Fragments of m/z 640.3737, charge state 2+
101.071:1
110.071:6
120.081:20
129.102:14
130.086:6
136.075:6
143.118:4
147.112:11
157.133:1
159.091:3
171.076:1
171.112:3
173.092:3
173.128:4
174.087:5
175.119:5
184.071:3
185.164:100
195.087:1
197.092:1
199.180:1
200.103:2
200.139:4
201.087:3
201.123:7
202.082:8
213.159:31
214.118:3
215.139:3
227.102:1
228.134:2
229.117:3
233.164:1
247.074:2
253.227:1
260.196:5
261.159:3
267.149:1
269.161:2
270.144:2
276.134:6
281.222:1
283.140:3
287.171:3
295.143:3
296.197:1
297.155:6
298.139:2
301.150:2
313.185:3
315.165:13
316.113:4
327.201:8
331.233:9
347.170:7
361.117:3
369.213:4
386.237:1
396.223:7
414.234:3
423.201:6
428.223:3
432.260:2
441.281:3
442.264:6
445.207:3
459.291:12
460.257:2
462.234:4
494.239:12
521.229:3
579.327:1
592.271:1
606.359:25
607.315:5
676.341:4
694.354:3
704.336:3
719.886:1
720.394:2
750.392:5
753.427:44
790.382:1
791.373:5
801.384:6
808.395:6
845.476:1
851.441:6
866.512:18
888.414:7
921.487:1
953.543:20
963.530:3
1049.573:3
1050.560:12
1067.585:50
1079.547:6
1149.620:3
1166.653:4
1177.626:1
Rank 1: LVNSLFFQAIK
Est. probability: 0.95
Other possibilities: LVNSLFFQALK - 0.05
Mass error: -0.6 ppm | Cleavages seen: 10 of 10 | Precursor neutral mass: 1278.733 Da
Matched peaks for the leading candidate:
  147.112 y1
  260.196 y2
  331.233 y3
  459.291 y4
  606.359 y5
  753.427 y6
  866.512 y7
  953.543 y8
  1067.585 y9
  1166.653 y10
  213.159 b2
  327.201 b3
  414.234 b4
  129.102 y1-H2O
  130.086 y1-NH3
  441.281 y4-H2O
  442.264 y4-NH3
  1049.573 y9-H2O
  1050.560 y9-NH3
  1149.620 y10-NH3
  396.223 b4-H2O
  185.164 a2
  386.237 a4
  173.128 int. SL-CO
  174.087 int. NS-CO
  184.071 int. NS-H2O
  200.103 int. QA
  201.123 int. SL
  202.082 int. NS
  214.118 int. VN
  233.164 int. LF-CO
  261.159 int. LF
  267.149 int. FF-CO
  276.134 int. FQ
  283.140 int. VNS-H2O
  295.143 int. FF
  297.155 int. NSL-H2O
  301.150 int. VNS
  313.185 int. QAI
  315.165 int. NSL
  347.170 int. FQA
  423.201 int. FFQ
  460.257 int. FQAI
  462.234 int. NSLF
  494.239 int. FFQA
  101.071 immonium Q
  120.081 immonium F

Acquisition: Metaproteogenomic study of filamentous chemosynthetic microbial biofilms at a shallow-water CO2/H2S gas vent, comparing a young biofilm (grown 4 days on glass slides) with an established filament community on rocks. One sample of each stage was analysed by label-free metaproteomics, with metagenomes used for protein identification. Sample conditions: organism: microbial mat metagenome (Epsilon- and Gammaproteobacteria); material: filamentous microbial biofilm; setting: shallow-water marine gas vent, about 3 m depth; extract: total protein, Laemmli buffer and urea, in-gel trypsin digest; method: label-free nanoLC-MS/MS, C18, Q Exactive HF, data-dependent acquisition. The enzyme used for digestion was trypsin.